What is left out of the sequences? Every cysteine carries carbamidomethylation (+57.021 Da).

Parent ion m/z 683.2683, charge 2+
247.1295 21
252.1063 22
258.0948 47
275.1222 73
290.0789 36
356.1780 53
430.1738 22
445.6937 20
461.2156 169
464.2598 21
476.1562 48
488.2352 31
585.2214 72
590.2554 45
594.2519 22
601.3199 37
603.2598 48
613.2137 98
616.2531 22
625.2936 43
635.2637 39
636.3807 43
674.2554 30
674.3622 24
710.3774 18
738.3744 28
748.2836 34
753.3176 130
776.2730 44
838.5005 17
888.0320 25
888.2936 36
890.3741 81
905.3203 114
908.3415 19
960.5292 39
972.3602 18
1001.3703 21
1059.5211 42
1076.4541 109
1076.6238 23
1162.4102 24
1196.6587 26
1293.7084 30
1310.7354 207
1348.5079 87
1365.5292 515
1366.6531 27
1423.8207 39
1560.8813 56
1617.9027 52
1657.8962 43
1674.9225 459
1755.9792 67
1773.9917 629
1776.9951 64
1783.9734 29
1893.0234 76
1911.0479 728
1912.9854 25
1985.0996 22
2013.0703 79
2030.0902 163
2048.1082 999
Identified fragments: 461.2156 is y4, 590.2554 is y5 +E, 753.3176 is y6 +Y, 890.3741 is y7 +H, 445.6937 is y7^2+, 1076.4541 is y8 +W, 603.2598 is y9^2+ +E, 290.0789 is b2 +CE, 476.1562 is b3 +W, 613.2137 is b4 +H, 776.2730 is b5 +Y, 905.3203 is b6 +E, 1162.4102 is b8 +PC, 594.2519 is y9-H2O^2+, 585.2214 is a4, 748.2836 is a5, 674.2554 is p-H2O^2+, 1365.5292 is p
Leading candidate: CEWHYEPCGK
Estimated confidence: 0.99
Calculated monoisotopic mass: 1364.5278 Da
Explained intensity: 26%
Stretches of unproven order: P7-C8, G9-K10

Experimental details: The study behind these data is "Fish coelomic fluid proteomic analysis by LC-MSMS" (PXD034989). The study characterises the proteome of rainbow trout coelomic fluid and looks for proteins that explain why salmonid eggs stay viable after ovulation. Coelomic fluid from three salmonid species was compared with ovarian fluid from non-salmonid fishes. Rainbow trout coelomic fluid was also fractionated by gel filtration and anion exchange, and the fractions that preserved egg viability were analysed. Enzymatic digestion was performed using trypsin. Mass spectrometer: timsTOF Pro.